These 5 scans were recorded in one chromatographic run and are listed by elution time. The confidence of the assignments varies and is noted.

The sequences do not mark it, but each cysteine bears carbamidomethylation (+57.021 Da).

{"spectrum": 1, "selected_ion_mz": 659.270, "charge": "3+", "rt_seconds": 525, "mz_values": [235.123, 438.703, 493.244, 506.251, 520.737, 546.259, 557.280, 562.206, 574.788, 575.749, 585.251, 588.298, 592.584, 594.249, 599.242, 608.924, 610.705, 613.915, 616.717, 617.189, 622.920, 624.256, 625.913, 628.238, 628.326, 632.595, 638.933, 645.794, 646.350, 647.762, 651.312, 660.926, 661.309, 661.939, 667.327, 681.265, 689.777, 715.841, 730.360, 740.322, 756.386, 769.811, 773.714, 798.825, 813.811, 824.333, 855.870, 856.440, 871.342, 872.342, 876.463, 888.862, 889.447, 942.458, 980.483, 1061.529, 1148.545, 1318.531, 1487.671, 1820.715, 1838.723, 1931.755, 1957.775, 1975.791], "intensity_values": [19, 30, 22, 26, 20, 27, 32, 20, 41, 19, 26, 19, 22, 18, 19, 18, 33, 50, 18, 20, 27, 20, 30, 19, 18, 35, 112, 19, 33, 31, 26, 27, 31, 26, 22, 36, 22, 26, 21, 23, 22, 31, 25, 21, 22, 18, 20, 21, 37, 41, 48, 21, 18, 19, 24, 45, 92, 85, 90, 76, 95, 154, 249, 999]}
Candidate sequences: no reliable match

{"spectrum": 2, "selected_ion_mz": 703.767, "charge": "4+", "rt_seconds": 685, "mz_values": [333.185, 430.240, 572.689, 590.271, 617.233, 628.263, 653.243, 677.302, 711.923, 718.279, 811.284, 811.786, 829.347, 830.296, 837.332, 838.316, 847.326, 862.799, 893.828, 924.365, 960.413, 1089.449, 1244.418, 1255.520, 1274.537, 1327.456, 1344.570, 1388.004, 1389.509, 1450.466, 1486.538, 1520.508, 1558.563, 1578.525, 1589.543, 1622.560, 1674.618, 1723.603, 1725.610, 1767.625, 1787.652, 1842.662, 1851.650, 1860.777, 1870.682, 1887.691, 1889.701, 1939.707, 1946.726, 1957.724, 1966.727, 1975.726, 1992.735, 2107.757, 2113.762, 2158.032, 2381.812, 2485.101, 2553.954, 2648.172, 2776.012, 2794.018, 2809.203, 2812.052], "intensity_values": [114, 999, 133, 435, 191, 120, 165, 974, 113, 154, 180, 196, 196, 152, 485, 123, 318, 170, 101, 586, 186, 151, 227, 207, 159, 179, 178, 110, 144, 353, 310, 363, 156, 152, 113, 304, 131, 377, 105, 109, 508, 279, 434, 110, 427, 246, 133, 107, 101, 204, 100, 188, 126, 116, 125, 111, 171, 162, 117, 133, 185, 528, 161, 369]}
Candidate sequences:
#1 M[+15.9949]QDNQTELETTAAANDTSCSCPSAR + a calcium ion in place of two protons (+37.947 Da) (site open): tentative
Ions assigned: y3 333.185; y4 430.240; y5 590.271; y6 677.302; y7 837.332; y8 924.365; b16 1787.652; b17-H2O 1870.682; b18-H2O 1957.724; b18 1975.726; precursor 2812.052

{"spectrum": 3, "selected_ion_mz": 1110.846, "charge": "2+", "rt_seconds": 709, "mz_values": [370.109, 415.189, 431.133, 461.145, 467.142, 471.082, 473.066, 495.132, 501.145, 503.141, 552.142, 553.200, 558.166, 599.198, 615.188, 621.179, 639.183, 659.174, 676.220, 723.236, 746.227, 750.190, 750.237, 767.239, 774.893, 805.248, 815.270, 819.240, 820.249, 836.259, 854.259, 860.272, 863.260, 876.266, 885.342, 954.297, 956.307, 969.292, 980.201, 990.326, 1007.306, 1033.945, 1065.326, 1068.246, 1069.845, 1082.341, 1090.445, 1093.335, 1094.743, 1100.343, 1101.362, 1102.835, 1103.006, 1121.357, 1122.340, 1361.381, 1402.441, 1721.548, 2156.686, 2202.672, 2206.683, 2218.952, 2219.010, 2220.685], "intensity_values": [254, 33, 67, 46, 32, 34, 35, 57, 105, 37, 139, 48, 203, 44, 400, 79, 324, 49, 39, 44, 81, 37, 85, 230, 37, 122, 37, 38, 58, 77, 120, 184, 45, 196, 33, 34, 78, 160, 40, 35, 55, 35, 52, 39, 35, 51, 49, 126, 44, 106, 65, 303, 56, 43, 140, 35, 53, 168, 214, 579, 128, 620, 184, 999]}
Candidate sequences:
#1 SCSCGSGASDMGGMGGM[+15.9949]GGMGM[+31.9898]M: tentative
#2 SCSCGSGASDMGGM[+15.9949]GGMGGMGM[+31.9898]M: speculative
#3 SCSCGSGASDMGGMGGM[+15.9949]GGMGMM[+31.9898]: speculative
Same sequence; the site is what is uncertain.
Ions assigned under the best match: y3 370.109; b4 495.132; y4 501.145; b5 552.142; y5 558.166; y6 615.188; b6-H2O 621.179; b6 639.183; b8 767.239; y8 819.240; b9-H2O 836.259; b9 854.259; y9 876.266; b10 969.292; y10 1007.306; b11-H2O 1082.341; b11 1100.343; y12 1121.357; b15 1402.441; precursor 2220.685

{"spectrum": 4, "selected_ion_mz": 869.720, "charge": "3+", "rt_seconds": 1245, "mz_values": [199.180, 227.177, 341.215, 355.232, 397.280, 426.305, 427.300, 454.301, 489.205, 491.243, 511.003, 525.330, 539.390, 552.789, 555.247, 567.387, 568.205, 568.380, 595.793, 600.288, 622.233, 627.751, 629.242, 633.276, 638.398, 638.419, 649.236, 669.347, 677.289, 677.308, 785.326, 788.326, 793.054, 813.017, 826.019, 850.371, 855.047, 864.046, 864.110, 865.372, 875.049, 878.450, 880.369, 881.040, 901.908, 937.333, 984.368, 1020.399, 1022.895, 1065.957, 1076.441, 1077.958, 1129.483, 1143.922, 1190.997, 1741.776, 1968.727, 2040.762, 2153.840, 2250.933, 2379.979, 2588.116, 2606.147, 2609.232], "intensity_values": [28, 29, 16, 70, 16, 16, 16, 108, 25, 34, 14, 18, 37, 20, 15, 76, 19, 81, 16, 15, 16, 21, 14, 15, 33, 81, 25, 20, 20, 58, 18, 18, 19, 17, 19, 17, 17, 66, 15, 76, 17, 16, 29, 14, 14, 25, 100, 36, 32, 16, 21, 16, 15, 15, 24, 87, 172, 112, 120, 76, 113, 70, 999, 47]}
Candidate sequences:
#1 LLQVLAPDEQGFYDEGMGETNEK with an aluminium ion in place of three protons (+23.958 Da); the site is not settled: tentative
Ions assigned: a2 199.180; b2 227.177; int. LQV 341.215; b3 355.232; a4 426.305; b4 454.301; y9-NH3²⁺ 489.205; y4 491.243; a5 539.390; b5 567.387; y11-H2O²⁺ 627.751; b6 638.419; y6 677.308; precursor-NH3³⁺ 864.046; y8 865.372; y21²⁺ 1190.997; y18 2040.762; y19 2153.840

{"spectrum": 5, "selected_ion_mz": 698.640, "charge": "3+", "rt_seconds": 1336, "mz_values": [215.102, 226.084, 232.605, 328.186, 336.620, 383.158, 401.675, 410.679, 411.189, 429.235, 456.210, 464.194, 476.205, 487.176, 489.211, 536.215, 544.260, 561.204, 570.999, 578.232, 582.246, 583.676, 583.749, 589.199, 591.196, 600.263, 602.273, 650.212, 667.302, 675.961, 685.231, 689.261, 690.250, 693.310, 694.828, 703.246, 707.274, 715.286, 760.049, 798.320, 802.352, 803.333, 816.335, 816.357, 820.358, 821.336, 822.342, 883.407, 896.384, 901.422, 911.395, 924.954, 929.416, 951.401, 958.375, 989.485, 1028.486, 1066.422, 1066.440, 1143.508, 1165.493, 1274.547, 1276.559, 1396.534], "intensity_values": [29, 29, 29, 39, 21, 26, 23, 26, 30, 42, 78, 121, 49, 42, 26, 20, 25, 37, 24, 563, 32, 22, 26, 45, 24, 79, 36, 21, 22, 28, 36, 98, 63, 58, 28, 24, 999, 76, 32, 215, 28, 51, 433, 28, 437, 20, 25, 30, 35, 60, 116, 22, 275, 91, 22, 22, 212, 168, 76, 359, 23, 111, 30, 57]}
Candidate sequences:
#1 LN[+0.9840]GDAQDTIVDMLENCER: good
Matched intensity: 82%
Bonds covered: 10 of 17
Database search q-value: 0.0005
Residues the ladder does not order: L1-Q6, C16-R18
Ions assigned: int. VD 215.102; int. IVD 328.186; b4-H2O 383.158; y6-H2O²⁺ 401.675; y6²⁺ 410.679; int. DTIV 429.235; y3 464.194; y7²⁺ 476.205; y4-NH3 561.204; y4 578.232; b6-H2O 582.246; b6 600.263; y5-H2O 689.261; y5-NH3 690.250; y5 707.274; b7 715.286; b8-H2O 798.320; y6-H2O 802.352; y6-NH3 803.333; b8 816.335; y6 820.358; y15-NH3²⁺ 896.384; a9 901.422; b9-H2O 911.395; b9 929.416; y7 951.401; b10 1028.486; y8 1066.422; b11 1143.508; y9 1165.493; b12 1274.547

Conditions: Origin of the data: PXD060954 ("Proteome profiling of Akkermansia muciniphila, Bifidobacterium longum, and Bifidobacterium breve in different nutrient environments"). Organism: Akkermansia muciniphila ATCC BAA-835. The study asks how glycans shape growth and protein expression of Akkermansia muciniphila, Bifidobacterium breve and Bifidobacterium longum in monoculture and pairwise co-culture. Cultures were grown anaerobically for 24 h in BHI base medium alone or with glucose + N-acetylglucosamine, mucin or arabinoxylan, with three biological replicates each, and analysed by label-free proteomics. Cell pellets lysed in 8 M urea, reduced, FASP alkylation and trypsin digestion, C18 ZipTip desalting; nanoElute C18 (25 cm Aurora) separation on a timsTOF Pro in positive DDA-PASEF mode; spectral counting (NSAF) quantification. Digest: trypsin. Analysis was carried out on timsTOF Pro.